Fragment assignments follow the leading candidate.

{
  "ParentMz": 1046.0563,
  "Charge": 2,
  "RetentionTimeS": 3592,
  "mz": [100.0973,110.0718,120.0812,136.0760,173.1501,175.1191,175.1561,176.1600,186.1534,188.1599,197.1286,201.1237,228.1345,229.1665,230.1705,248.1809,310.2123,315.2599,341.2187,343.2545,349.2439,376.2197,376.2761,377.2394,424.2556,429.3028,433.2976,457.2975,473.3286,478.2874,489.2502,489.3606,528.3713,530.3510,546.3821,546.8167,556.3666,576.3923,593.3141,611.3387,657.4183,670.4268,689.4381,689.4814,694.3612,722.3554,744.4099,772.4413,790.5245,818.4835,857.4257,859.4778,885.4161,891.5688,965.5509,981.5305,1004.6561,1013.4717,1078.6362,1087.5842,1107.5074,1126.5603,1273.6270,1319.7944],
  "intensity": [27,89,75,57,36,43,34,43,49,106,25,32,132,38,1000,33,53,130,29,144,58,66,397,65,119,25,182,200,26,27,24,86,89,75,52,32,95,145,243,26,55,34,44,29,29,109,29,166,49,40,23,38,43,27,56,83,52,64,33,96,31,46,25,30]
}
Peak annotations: F immonium (120.0812), Y immonium (136.0760), cleaved tag (230.1705), a1 (349.2439), y1 (376.2761), b1 (377.2394), y2 (433.2976), b2 (478.2874), y3-H2O (528.3713), y3 (546.3821), b3 (593.3141), y4 (689.4381), a4 (694.3612), b4 (722.3554), y5 (818.4835), a5 (857.4257), b5 (885.4161), y6 (965.5509), b6 (1013.4717), y7 (1078.6362), b7 (1126.5603), b8 (1273.6270)
Rank 1: [+229.1629]-FTDEYQLFEE[+14.0157]LGK[+229.1629] - medium; or [+229.1629]-FTDEYQLFE[+14.0157]ELGK[+229.1629] - very low
Precursor neutral mass: 2090.098 Da

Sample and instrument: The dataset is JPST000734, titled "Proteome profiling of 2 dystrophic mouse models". Species of origin: Mus musculus. Enzyme: trypsin. Instrument: Q Exactive (fragmentation by HCD).